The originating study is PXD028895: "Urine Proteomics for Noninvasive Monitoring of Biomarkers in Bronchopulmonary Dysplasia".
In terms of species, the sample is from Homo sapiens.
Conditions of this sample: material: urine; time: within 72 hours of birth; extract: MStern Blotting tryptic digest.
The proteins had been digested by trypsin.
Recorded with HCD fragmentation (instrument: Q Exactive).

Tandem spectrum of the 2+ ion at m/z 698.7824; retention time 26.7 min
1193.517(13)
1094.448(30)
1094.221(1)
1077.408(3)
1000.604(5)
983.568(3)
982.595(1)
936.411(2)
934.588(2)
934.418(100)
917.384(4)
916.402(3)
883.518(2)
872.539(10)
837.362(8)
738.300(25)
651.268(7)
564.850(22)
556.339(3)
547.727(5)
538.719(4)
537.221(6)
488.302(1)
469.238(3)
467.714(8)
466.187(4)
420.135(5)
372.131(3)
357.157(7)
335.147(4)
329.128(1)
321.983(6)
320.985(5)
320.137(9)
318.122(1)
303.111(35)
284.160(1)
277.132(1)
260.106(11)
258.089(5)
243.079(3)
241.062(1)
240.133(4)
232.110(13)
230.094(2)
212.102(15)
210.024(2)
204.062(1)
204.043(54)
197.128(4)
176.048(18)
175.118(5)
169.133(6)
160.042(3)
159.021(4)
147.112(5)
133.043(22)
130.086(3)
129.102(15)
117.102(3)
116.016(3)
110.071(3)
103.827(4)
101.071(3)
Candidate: [+43.0058]-C[+57.0215]VC[+57.0215]PVSNAMC[+57.0215]R
How sure: very likely
PTMs: carbamylation on the N-terminus, carbamidomethylation on C1, carbamidomethylation on C3 and carbamidomethylation on C10
Calculated mass: 1395.5516 Da
Source protein: EGF-containing fibulin-like extracellular matrix protein 1 (EFEMP1, Q12805)
Protein positions: 377-387
Explained peaks: 175.118 y1 +R, 335.147 y2 +C[+57.0215], 466.187 y3 +M, 537.221 y4 +A, 651.268 y5 +N, 738.300 y6 +S, 837.362 y7 +V, 934.418 y8 +P, 467.714 y8^2+, 1094.448 y9 +C[+57.0215], 547.727 y9^2+, 1193.517 y10 +V, 204.043 b1 +[+43.0058]-C[+57.0215], 303.111 b2 +V, 318.122 y2-17, 916.402 y8-18, 917.384 y8-17, 538.719 y9-18^2+, 176.048 a1, 169.133 int. PV-28, 197.128 int. PV, 230.094 int. C[+57.0215]P-28, 232.110 int. VC[+57.0215]-28, 258.089 int. C[+57.0215]P, 260.106 int. VC[+57.0215], 284.160 int. PVS, 357.157 int. VC[+57.0215]P, 469.238 int. PVSNA, 133.043 imm. C(cam)